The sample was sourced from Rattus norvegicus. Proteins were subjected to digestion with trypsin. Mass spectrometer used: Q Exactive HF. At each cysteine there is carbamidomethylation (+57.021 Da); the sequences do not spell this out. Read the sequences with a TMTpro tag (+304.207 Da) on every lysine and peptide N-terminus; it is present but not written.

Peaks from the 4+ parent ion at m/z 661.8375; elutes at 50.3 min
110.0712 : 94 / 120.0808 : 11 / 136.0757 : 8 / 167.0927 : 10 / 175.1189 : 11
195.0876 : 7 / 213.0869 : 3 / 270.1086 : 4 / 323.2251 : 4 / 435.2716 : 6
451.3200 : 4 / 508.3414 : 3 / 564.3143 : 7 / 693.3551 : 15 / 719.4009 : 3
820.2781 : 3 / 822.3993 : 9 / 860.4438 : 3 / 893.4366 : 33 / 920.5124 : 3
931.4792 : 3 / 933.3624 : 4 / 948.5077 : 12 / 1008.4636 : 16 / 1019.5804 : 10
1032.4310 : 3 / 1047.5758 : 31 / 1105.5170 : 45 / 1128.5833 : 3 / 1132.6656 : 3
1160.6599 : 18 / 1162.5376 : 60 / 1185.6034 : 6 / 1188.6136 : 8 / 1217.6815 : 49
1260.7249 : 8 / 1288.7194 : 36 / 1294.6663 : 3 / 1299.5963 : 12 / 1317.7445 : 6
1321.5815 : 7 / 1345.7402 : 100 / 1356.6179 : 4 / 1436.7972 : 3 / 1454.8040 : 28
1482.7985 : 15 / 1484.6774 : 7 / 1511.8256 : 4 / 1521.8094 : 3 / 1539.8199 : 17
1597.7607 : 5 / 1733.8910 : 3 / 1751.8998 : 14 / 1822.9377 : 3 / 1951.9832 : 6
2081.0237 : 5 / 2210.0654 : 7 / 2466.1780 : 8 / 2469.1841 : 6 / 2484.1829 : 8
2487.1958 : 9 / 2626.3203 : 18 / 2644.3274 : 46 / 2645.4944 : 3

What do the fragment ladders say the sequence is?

From precursor m/z 661.8375 and charge 4+, the neutral mass comes to 2643.321 Da.

The y ions, taken from the C-terminus, build up from water plus a proton (19.018):
y1 175.1189: +156.1011 = R
y3 435.2716: +260.1527 = a gap that fits F + L/I (order open)
y4 564.3143: +129.0427 = E
y5 693.3551: +129.0408 = E
y6 822.3993: +129.0442 = E
y7 893.4366: +71.0373 = A
y8 1008.4636: +115.0270 = D
y9 1105.5170: +97.0534 = P
y10 1162.5376: +57.0206 = G
y11 1299.5963: +137.0587 = H
y12 1356.6179: +57.0216 = G
y ion 1484.6774: +128.0595 = a gap that fits Q, or A + G (order open)
y ion 1597.7607: +113.0833 = L/I
Intact peptide (MH+) less the final y ion: 1046.57 = a gap, not read here

b ladder (N-terminus first), start = proton (1.007):
b ion 719.4009: +718.3936 = a gap, not read here
b ion 948.5077: +229.1068 = a gap that fits Q + T (order open)
b ion 1047.5758: +99.0681 = V
b ion 1160.6599: +113.0841 = L/I
b ion 1217.6815: +57.0216 = G
b ion 1288.7194: +71.0379 = A
b ion 1345.7402: +57.0208 = G
b ion 1482.7985: +137.0583 = H
b ion 1539.8199: +57.0214 = G
b ion 1751.8998: +212.0799 = a gap that fits D + P (order open)
b ion 1822.9377: +71.0379 = A
b ion 1951.9832: +129.0455 = E
b ion 2081.0237: +129.0405 = E
b ion 2210.0654: +129.0417 = E
Remaining mass between the last b ion and MH+ - H2O: 416.25 = a gap, not read here

What the steps support is [gap 718.3936][gap 229.1068]VLGAGHGPDAEEE[gap 260.1527]R; they leave the rest open. Read L as L or I.

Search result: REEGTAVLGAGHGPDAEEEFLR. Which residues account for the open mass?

[TMTpro]-REE accounts for the 718.3936 gap (calc. 718.393).
GTA accounts for the 229.1068 gap (calc. 229.106).
FL accounts for the 260.1527 gap (calc. 260.152).
Its calculated mass is 2643.321 Da, and the precursor gives 2643.321.

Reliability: secure, 99%
Fragment annotation:
175.1189	y1
435.2716	y3
564.3143	y4
693.3551	y5
822.3993	y6
893.4366	y7
1008.4636	y8
1105.5170	y9
1162.5376	y10
1299.5963	y11
1356.6179	y12
1484.6774	y14
1597.7607	y15
719.4009	b3
948.5077	b6
1047.5758	b7
1160.6599	b8
1217.6815	b9
1288.7194	b10
1345.7402	b11
1482.7985	b12
1539.8199	b13
1751.8998	b15
1822.9377	b16
1951.9832	b17
2081.0237	b18
2210.0654	b19
860.4438	b5-NH3
931.4792	b6-NH3
1521.8094	b13-H2O
1733.8910	b15-H2O
920.5124	a6
1019.5804	a7
1132.6656	a8
1260.7249	a10
1317.7445	a11
1454.8040	a12
1511.8256	a13
2644.3274	precursor
167.0927	internal GH-CO
195.0876	internal GH
213.0869	internal PD
270.1086	internal GPD
110.0712	Imm-H
120.0808	Imm-F